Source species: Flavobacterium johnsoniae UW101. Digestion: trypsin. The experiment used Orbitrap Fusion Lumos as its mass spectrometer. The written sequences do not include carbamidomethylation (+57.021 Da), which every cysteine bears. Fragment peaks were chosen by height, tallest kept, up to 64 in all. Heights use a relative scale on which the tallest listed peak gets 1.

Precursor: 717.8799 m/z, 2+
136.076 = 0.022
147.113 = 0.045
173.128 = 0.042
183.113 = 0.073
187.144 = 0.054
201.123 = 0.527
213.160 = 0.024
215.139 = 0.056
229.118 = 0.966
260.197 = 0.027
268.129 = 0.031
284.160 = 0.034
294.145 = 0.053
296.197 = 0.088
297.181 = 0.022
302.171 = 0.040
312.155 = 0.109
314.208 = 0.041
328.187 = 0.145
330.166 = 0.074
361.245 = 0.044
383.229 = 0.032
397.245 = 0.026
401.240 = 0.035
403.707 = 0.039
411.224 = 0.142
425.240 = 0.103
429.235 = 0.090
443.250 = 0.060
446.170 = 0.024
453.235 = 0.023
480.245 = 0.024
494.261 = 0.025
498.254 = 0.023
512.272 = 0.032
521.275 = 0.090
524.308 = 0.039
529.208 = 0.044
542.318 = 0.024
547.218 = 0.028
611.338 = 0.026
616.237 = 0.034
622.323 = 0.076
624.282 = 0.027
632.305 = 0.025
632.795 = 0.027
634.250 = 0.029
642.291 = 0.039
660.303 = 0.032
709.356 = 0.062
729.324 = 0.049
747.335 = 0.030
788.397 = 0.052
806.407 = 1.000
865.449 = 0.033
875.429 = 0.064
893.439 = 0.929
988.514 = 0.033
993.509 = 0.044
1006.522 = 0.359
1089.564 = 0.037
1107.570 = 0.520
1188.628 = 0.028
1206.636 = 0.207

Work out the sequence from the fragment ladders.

In neutral form, the 2+ precursor at m/z 717.8799 has a mass of 1433.745 Da.

y series (read from the C-terminus; start 19.018, water plus a proton):
y1 147.113: +128.095 = K
y2 260.197: +113.084 = L/I
y3 361.245: +101.048 = T
y4 521.275: +160.030 = C(+57.02)
y5 622.323: +101.048 = T
y6 709.356: +87.033 = S
y7 806.407: +97.051 = P
y8 893.439: +87.032 = S
y9 1006.522: +113.083 = L/I
y10 1107.570: +101.048 = T
y11 1206.636: +99.066 = V
Intact peptide (MH+) less the final y ion: 228.12 = possibly D + L/I, or E + V (order not shown)

b-ion series, N-terminus onward, starting at 1.007 (a proton):
b2 229.118: +228.111 = possibly D + L/I, or E + V, or M + P (order not shown)
b3 328.187: +99.069 = V
b4 429.235: +101.048 = T
b5 542.318: +113.083 = L/I

Result: <228.111>VTLSPSTCTLK, incomplete where a mass is shown. I and L are not distinguished.

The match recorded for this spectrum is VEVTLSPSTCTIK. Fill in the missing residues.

228.111 = VE (calculated 228.111)
Its calculated mass is 1433.744 Da, and the precursor gives 1433.745.

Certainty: 99%
Peak labels: 147.113 = y_1, 187.144 = TL-CO internal, 201.123 = a_2, 215.139 = TL internal, 229.118 = b_2, 260.197 = y_2, 284.160 = TLS-H2O internal, 296.197 = VTL-H2O internal, 302.171 = TLS internal, 312.155 = EVT-H2O internal, 314.208 = VTL internal, 328.187 = b_3, 330.166 = EVT internal, 361.245 = y_3, 401.240 = a_4, 403.707 = y_7++, 411.224 = b_4-H2O, 429.235 = b_4, 443.250 = EVTL internal, 446.170 = PSTC internal, 521.275 = y_4, 524.308 = b_5-H2O, 542.318 = b_5, 547.218 = PSTCT internal, 611.338 = b_6-H2O, 622.323 = y_5, 660.303 = PSTCTI internal, 709.356 = y_6, 788.397 = y_7-H2O, 806.407 = y_7, 875.429 = y_8-H2O, 893.439 = y_8, 988.514 = y_9-H2O, 1006.522 = y_9, 1089.564 = y_10-H2O, 1107.570 = y_10, 1188.628 = y_11-H2O, 1206.636 = y_11